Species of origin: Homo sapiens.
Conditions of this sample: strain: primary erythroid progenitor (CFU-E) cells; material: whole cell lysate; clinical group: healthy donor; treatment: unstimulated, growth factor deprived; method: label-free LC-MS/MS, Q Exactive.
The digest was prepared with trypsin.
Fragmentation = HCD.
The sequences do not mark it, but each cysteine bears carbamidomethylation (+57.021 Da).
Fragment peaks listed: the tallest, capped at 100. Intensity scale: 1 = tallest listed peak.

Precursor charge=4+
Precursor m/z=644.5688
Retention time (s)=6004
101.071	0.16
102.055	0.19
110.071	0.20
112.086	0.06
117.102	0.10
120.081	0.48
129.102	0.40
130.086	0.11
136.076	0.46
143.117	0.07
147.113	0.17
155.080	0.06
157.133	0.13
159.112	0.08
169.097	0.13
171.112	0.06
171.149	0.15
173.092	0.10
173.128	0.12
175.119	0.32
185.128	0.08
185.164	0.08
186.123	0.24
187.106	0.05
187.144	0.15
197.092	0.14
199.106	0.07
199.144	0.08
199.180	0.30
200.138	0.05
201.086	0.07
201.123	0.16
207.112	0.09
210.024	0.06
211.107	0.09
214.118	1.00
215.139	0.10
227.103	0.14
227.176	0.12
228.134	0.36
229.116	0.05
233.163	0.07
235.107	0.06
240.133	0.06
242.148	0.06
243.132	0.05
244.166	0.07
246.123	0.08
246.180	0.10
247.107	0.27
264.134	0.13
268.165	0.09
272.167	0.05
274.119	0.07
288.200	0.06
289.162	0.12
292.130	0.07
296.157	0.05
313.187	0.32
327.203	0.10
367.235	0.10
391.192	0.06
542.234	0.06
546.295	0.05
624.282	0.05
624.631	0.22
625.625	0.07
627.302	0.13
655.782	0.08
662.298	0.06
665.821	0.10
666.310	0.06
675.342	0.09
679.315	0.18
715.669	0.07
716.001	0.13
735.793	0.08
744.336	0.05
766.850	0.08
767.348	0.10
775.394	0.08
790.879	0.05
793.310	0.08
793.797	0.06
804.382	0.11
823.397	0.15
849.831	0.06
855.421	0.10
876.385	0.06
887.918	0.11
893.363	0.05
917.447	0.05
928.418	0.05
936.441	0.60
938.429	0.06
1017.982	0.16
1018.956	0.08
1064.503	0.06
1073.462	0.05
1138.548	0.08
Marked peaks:
214.118 → b2
936.441 → y15++
120.081 → immonium F
136.076 → immonium Y
313.187 → b3
175.119 → y1
186.123 → a2
624.631 → y15+++
110.071 → immonium H
102.055 → immonium E
101.071 → immonium Q
1017.982 → y16++
823.397 → y13++
197.092 → b2-NH3
289.162 → y2
804.382 → y6
887.918 → y14++
327.203 → internal VVQ
665.821 → y10++
767.348 → y12++ iso1
675.342 → y5
766.850 → y12++
112.086 → immonium R-NH3
546.295 → y4
296.157 → b3-NH3
Suggested sequence: VNVVQYPELSDHEFIEEKENR via the M+1 peak
How sure: 90%
Close rivals: n/a
Modifications: none | Elemental formula: C113H172N30O39 | Calculated mass: 2573.2398 Da | Share of listed intensity explained: 44% | Protein: Anaphase-promoting complex subunit 1 (ANAPC1, Q9H1A4) | Organism: Homo sapiens | Neutral mass: 2574.246 Da (M+1 peak) | Order taken from the database: V1-N2, V4-Q5, S10-D11, H12-I15, K18-E19